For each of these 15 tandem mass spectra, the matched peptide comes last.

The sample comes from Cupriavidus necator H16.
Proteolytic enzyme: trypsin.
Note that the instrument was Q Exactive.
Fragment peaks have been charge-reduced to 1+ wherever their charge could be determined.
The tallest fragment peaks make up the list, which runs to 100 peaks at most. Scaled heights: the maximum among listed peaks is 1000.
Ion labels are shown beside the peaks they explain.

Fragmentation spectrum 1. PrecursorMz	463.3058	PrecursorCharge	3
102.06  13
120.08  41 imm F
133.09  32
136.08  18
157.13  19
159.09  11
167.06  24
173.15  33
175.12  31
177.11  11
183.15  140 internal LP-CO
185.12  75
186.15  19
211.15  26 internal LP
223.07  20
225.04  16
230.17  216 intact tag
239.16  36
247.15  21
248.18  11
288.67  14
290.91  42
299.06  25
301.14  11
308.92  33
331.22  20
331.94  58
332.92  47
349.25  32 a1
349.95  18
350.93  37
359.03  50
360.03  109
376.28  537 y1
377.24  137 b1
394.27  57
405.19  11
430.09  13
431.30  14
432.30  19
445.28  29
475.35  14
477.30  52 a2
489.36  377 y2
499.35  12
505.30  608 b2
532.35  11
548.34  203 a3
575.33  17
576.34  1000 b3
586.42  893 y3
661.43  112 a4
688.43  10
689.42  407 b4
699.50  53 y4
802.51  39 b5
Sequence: (+229.16)-FQAILPLK(+229.16) [0.99]
Elemental formula: C62[13C]8H116N12[15N]2O14
Species: Cupriavidus necator

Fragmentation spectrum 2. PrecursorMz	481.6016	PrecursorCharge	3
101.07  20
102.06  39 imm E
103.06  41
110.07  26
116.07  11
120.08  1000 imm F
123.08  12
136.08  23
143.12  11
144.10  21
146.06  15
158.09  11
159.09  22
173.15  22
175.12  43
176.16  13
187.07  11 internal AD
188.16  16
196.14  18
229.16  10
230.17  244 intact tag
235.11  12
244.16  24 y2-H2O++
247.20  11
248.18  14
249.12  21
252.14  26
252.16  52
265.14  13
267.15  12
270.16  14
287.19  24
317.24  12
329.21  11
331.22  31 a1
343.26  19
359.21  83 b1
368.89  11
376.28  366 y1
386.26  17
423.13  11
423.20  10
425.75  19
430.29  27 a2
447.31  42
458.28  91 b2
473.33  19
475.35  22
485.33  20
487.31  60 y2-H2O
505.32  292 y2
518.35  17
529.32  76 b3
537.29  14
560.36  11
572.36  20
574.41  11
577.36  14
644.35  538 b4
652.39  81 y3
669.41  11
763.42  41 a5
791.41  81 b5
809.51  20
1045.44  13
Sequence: (+229.16)-EVADFFEK(+229.16) [0.99]
Elemental formula: C62[13C]8H105N11[15N]2O19
Species: Cupriavidus necator

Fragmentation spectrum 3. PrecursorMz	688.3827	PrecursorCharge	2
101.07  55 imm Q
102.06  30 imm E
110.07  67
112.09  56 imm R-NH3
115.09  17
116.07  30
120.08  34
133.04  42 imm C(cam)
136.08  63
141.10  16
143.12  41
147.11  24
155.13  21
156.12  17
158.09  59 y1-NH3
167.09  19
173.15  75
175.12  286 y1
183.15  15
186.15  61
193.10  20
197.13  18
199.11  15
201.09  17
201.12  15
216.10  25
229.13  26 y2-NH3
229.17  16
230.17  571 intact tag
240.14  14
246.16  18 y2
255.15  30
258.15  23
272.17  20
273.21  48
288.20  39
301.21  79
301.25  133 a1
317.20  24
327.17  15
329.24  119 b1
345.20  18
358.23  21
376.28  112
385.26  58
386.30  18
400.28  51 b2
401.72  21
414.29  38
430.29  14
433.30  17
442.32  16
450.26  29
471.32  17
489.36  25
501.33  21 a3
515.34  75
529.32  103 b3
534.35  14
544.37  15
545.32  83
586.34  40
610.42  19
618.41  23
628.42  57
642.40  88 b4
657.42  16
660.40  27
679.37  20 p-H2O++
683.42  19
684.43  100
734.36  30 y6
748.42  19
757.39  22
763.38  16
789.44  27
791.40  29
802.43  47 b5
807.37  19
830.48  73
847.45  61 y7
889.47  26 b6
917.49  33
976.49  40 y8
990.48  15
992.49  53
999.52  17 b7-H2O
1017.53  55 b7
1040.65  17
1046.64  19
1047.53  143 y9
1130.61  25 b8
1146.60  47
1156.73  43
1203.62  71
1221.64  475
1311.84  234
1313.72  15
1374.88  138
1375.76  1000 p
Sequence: (+229.16)-VAEIC(+57.02)SQLAR [0.99]
Elemental formula: C55[13C]4H103N16[15N]O18S
Species: Cupriavidus necator

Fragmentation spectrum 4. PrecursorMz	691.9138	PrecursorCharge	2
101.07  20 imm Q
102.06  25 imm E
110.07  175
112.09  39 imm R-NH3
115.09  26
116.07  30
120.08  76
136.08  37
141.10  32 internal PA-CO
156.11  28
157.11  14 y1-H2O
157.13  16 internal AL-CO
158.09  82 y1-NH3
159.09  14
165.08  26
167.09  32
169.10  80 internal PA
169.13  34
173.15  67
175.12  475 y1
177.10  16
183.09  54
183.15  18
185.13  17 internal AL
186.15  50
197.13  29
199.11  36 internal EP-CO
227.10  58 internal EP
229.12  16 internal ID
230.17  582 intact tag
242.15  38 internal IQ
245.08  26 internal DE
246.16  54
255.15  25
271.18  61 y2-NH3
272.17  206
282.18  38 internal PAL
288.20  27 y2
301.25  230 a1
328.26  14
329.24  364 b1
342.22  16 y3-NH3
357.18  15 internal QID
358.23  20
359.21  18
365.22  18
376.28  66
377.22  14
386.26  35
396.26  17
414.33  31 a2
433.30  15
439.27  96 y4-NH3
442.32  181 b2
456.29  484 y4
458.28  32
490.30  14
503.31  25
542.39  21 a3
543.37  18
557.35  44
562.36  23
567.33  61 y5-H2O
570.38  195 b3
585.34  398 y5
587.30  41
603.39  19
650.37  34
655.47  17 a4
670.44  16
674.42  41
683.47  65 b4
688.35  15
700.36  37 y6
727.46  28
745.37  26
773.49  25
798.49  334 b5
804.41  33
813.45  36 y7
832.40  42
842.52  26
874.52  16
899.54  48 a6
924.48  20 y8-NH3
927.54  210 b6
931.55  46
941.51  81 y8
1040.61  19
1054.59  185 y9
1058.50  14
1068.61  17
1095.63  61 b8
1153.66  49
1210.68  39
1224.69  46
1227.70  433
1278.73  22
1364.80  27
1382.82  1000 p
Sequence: (+229.16)-VIQIDEPALR [0.99]
Elemental formula: C59[13C]4H108N15[15N]O18
Species: Cupriavidus necator

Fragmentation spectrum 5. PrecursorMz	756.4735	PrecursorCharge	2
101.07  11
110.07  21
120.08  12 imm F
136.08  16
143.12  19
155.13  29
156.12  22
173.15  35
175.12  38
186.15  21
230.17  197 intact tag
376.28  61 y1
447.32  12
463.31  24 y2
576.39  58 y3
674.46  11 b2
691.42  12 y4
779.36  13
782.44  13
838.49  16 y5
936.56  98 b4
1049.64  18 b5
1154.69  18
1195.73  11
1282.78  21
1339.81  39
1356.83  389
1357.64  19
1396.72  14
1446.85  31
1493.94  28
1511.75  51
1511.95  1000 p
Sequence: (+229.16)-SK(+229.16)FDISK(+229.16) [0.90]
Elemental formula: C61[13C]12H121N12[15N]3O18
Species: Cupriavidus necator

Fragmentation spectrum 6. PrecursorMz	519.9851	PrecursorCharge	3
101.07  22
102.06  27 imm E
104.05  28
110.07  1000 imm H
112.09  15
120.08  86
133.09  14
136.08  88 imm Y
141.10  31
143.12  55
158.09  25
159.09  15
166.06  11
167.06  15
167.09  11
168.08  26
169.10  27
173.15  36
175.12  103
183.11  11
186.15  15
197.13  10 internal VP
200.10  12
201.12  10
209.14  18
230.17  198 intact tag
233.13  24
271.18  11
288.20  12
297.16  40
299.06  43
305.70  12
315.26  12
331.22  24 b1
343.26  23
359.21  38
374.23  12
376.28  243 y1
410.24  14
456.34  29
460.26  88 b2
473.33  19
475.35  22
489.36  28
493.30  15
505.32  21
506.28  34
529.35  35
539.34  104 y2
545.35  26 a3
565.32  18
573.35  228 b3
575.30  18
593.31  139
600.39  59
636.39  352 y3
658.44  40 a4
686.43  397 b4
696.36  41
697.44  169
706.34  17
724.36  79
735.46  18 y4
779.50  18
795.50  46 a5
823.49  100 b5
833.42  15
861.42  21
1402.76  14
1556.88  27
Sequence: (+229.16)-TELLHVPYK(+229.16) [0.99]
Elemental formula: C68[13C]8H122N14[15N]2O18
Species: Cupriavidus necator

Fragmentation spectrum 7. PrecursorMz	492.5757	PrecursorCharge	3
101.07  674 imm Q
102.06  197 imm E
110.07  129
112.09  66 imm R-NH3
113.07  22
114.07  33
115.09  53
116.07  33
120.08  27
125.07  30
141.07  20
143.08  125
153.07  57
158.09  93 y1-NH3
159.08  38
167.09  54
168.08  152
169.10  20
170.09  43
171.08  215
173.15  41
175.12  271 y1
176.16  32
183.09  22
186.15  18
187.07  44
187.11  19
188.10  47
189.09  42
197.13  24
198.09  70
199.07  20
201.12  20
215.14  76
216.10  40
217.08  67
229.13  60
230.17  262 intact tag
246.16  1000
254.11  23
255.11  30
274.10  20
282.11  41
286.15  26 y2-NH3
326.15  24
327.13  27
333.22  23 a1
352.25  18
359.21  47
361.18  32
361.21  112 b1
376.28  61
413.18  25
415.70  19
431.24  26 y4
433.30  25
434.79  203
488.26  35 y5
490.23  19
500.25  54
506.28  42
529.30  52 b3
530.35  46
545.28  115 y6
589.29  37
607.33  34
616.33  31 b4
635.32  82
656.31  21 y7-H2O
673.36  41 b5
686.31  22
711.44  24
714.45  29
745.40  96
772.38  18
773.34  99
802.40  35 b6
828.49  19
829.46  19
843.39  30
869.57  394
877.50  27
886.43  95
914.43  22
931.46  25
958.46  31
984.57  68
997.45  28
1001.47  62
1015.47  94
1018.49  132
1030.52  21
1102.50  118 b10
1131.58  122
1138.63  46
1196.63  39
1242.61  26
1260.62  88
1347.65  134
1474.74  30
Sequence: (+229.16)-MPASGEEGGGAQR [0.90]
Elemental formula: C56[13C]4H99N18[15N]O22S
Species: Cupriavidus necator

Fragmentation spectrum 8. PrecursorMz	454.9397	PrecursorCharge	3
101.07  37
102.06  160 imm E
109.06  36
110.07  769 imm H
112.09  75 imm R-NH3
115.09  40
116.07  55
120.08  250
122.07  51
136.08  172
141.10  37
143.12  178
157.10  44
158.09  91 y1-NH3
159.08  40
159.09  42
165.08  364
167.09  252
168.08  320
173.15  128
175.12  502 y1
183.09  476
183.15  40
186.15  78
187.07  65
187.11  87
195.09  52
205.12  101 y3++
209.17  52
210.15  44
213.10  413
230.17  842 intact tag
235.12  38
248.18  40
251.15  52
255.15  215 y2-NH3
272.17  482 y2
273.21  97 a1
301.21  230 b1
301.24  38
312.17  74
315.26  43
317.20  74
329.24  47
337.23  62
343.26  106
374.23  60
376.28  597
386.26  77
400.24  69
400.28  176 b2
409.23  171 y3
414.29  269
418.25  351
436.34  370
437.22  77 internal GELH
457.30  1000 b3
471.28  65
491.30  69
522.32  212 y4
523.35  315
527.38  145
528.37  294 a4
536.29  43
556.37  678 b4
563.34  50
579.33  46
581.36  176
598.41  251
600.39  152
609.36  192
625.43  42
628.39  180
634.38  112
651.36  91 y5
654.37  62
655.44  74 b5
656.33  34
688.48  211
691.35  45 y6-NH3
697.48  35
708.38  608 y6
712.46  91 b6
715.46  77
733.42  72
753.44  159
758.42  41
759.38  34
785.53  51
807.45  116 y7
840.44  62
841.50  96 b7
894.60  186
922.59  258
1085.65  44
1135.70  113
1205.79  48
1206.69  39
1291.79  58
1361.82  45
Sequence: (+229.16)-AVGVVGELHPR [0.99]
Elemental formula: C58[13C]4H104N17[15N]O16
Species: Cupriavidus necator

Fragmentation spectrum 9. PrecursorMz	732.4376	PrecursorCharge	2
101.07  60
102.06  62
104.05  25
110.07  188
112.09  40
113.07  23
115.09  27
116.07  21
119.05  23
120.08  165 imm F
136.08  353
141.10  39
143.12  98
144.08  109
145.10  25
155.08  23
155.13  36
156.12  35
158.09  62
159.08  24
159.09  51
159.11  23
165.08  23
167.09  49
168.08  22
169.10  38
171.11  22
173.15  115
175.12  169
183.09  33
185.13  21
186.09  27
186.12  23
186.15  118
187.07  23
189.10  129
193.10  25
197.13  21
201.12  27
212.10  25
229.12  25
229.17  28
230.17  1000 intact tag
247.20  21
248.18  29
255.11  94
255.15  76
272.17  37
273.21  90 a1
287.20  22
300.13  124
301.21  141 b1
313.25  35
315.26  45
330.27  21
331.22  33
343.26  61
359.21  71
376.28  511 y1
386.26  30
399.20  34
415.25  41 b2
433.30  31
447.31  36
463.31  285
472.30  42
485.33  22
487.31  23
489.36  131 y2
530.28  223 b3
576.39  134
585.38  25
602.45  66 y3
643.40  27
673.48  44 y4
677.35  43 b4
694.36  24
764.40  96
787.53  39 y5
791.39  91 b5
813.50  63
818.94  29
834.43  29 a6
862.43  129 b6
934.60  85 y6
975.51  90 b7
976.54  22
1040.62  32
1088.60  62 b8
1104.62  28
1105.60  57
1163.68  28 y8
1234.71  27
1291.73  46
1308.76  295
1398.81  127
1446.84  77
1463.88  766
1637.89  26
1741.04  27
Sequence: (+229.16)-ANDFNALLK(+229.16) [0.99]
Elemental formula: C61[13C]8H112N14[15N]2O18
Species: Cupriavidus necator

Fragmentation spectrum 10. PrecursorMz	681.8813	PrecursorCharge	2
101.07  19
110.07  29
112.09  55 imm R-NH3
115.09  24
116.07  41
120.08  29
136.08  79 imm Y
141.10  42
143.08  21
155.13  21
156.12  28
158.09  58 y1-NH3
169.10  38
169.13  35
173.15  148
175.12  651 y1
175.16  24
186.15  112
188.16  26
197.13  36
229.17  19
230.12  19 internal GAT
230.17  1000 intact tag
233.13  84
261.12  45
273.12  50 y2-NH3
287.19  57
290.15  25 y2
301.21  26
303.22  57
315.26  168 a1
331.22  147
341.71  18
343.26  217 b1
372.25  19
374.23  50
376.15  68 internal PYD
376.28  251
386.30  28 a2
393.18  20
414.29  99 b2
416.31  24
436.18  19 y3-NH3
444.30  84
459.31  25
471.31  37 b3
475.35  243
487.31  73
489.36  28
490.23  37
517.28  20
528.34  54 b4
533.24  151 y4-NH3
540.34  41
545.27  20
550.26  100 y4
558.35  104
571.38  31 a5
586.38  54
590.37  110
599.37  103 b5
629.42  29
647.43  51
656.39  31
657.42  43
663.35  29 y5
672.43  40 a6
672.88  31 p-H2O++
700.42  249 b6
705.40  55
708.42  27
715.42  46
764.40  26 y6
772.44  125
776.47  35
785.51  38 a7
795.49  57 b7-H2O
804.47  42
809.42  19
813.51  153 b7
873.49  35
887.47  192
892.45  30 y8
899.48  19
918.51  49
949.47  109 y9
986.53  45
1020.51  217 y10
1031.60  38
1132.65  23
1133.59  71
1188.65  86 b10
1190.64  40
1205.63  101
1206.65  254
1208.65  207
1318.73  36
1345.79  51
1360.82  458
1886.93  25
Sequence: (+229.16)-LAGGATLPYDR [0.99]
Elemental formula: C58[13C]4H100N15[15N]O18
Species: Cupriavidus necator

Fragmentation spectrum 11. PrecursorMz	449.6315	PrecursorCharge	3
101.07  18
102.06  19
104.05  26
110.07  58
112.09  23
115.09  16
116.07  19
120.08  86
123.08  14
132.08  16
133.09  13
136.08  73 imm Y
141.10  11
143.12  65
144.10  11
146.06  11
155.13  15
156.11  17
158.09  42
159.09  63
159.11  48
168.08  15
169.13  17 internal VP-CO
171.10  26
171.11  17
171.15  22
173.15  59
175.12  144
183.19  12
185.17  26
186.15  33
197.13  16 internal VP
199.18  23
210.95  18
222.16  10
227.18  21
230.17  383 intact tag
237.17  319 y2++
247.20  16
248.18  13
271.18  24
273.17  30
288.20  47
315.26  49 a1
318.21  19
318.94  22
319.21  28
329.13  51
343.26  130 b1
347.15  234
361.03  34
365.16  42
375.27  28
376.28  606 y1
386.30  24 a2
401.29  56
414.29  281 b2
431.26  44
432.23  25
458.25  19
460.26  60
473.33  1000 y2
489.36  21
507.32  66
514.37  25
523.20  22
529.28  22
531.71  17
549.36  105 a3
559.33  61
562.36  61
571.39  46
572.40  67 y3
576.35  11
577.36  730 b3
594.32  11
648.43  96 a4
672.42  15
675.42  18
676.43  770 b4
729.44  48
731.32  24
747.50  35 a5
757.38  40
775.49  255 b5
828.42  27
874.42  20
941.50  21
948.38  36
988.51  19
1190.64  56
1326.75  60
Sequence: (+229.16)-LAYVVVPK(+229.16) [0.99]
Elemental formula: C60[13C]8H113N11[15N]2O14
Species: Cupriavidus necator

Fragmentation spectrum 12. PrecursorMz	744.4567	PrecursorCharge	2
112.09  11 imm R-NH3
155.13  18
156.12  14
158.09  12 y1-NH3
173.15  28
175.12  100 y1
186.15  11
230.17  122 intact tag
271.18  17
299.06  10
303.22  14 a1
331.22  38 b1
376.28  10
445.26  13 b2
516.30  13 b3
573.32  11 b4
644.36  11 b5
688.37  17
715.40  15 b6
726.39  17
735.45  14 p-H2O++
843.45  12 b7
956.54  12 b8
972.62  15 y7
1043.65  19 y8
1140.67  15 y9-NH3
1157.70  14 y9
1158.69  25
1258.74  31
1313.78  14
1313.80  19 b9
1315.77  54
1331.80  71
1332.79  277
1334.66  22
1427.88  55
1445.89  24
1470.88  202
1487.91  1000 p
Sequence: (+229.16)-TNAGAAQLK(+229.16)R [0.90]
Elemental formula: C58[13C]8H116N18[15N]2O18
Species: Cupriavidus necator

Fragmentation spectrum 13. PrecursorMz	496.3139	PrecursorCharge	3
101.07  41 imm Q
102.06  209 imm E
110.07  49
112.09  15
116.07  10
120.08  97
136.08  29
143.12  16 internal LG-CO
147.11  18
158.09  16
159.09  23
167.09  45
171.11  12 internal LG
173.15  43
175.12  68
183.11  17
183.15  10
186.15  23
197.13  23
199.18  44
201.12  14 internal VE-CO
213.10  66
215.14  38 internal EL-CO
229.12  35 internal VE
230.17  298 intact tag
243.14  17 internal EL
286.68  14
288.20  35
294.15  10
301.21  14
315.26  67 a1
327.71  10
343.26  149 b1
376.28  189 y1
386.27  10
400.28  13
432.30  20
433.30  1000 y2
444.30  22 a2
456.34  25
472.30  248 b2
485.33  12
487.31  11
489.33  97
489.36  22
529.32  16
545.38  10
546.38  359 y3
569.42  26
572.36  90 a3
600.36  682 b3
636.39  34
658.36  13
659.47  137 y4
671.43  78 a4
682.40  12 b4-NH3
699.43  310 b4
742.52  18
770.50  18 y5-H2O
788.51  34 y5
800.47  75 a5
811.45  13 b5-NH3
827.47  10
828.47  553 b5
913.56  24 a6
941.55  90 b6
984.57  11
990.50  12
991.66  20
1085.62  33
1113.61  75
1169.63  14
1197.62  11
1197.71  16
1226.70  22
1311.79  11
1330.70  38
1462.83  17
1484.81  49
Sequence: (+229.16)-IEQVELLGK(+229.16) [0.99]
Elemental formula: C62[13C]8H121N13[15N]2O19
Species: Cupriavidus necator

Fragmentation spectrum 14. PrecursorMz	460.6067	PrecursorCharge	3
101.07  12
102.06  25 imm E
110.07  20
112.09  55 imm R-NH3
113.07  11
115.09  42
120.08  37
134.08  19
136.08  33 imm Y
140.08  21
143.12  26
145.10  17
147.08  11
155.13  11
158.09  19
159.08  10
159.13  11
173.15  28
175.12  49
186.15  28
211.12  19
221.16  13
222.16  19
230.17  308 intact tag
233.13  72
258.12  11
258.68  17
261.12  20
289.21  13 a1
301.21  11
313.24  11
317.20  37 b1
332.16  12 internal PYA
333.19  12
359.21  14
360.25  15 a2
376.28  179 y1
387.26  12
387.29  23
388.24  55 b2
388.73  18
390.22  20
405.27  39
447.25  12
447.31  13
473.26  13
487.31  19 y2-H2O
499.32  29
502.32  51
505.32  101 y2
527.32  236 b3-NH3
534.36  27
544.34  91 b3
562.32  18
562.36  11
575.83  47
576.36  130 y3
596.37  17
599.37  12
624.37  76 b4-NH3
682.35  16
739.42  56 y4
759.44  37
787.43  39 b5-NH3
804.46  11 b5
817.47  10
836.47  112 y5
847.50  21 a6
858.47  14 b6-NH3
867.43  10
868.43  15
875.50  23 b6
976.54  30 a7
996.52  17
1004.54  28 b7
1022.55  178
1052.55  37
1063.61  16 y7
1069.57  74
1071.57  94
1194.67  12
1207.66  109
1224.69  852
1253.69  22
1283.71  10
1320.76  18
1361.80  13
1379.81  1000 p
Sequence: (+229.16)-SARPYAEK(+229.16) [0.99]
Elemental formula: C56[13C]8H104N14[15N]2O17
Species: Cupriavidus necator

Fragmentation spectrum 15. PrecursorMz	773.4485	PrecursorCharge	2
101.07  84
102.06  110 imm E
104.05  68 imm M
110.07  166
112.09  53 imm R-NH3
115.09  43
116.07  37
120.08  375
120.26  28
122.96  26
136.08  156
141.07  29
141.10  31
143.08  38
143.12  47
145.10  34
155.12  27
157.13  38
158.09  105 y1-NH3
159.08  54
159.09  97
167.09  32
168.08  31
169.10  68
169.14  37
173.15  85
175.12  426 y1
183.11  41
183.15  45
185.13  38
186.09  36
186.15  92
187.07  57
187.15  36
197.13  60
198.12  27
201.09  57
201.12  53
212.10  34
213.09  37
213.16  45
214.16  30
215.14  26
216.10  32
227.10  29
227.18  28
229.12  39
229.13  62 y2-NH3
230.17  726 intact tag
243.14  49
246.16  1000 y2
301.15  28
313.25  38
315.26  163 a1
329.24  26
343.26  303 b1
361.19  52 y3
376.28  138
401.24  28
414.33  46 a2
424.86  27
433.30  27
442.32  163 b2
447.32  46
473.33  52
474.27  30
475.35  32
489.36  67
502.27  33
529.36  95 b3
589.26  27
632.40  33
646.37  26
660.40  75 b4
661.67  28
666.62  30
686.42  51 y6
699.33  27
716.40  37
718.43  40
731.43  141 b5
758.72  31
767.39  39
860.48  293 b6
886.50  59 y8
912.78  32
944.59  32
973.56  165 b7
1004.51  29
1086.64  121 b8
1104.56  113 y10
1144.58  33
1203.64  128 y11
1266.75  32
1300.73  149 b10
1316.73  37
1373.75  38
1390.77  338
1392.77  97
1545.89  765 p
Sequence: (+229.16)-LVSMAELLVDAR [0.99]
Elemental formula: C65[13C]4H121N16[15N]O20S
Species: Cupriavidus necator